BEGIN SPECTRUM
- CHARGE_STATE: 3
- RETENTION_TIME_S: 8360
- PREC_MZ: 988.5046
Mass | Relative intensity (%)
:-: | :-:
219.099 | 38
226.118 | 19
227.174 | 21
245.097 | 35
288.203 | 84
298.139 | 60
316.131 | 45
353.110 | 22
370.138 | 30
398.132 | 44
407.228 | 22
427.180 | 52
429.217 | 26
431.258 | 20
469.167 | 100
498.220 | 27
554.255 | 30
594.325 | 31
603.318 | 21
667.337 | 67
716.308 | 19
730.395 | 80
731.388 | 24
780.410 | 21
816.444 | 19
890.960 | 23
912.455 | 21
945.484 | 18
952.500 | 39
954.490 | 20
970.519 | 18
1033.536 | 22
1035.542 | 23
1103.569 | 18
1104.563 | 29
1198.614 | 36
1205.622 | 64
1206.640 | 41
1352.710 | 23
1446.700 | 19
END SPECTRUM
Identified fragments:
431.258	y4+
594.325	y5+ +Y
780.410	y6+ +W
952.500	y8+ +TA
1205.622	y11+ +PGV
603.318	y11++
554.255	b5+
667.337	b6+ +I
1035.542	b10+
1198.614	b11+ +Y
1033.536	y9-H2O+
298.139	b3-H2O+
Peptide candidates:
* VDTTHIPLSAYLGSVGM(+15.99)PGVTAWYGLNK, probability 90%
Mods: oxidation on M17; Bonds covered: 9 of 27; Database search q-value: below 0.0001; From protein: Oxidoreductase/alcolhol dehydrogenase (Rmet_1849, Q1LM98); Protein positions: 114-141; Order not shown by the fragments: V1-H5, P7-A10, L12-M17, P18-V20, T21-A22, G25-K28

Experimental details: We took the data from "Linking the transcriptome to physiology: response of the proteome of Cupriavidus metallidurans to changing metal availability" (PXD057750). The sample under study is from Cupriavidus metallidurans CH34. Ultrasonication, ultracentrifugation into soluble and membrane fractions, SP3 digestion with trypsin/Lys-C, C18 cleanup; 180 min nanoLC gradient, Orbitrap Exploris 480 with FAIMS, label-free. The sample: medium: Tris-buffered mineral salt medium with sodium gluconate. For digestion, trypsin was used. MS/MS on Orbitrap Exploris 480, fragmentation by HCD.